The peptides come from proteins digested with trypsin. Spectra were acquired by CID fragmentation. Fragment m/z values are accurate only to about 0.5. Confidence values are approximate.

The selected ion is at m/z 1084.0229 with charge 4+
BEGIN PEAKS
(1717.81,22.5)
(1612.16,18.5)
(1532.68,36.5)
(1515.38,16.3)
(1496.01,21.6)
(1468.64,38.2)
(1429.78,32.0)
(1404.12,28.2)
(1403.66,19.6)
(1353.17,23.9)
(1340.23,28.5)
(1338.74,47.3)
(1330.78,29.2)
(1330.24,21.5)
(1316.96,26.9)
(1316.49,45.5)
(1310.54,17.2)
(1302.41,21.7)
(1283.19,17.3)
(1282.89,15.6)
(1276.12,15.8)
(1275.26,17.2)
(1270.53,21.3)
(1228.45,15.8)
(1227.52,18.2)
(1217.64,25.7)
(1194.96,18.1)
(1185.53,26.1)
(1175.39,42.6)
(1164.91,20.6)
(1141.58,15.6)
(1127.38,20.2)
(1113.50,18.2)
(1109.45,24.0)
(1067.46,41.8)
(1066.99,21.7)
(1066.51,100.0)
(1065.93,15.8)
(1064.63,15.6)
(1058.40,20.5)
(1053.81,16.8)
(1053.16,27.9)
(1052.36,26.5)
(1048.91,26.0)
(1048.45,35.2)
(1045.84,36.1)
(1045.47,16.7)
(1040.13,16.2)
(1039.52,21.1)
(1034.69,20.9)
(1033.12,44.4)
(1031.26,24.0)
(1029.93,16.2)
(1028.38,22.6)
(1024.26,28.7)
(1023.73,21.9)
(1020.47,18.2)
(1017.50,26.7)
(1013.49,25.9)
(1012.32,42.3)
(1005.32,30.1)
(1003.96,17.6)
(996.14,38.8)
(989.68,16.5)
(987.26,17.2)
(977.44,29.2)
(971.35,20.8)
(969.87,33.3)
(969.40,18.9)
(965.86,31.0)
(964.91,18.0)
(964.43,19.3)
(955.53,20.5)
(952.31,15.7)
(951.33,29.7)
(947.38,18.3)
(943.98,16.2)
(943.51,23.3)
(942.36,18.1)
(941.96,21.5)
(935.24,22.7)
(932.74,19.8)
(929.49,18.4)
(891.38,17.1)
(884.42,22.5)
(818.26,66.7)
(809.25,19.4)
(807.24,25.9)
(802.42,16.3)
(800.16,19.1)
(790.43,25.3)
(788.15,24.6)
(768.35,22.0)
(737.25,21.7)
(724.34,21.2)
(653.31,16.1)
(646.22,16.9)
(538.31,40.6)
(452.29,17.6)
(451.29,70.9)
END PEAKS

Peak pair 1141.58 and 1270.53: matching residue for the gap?
The residue matching the gap of 128.95 is glutamate (E), residue mass 129.04.

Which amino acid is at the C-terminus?
K, lysine.

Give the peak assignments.
451.29 y1 | 538.31 y2 | 653.31 y3 | 768.35 y4 | 1012.32 y6 | 1141.58 y7 | 1270.53 y8 | 1045.47 y12(2+) | 1302.41 y16(2+) | 1316.49 y29(3+) | 807.24 b8 | 1017.50 b10 | 1217.64 b12 | 1429.78 b14 | 1338.74 b22(2+) | 1403.66 b23(2+) | 1532.68 b25(2+) | 452.29 y1 isotope | 1013.49 y6 isotope

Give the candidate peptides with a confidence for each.
TDVATGFDPLSLLVAETEQQQK[TMTpro]EEEEEDEDDSK[TMTpro] (confident, 99%)

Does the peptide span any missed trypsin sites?
Missed after K22; count 1.

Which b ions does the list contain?
b8, b10, b12, b14, b22, b23 and b25.

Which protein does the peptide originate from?
C-myc promoter-binding protein (DENND4A, Q7Z401), residues 1161 to 1193.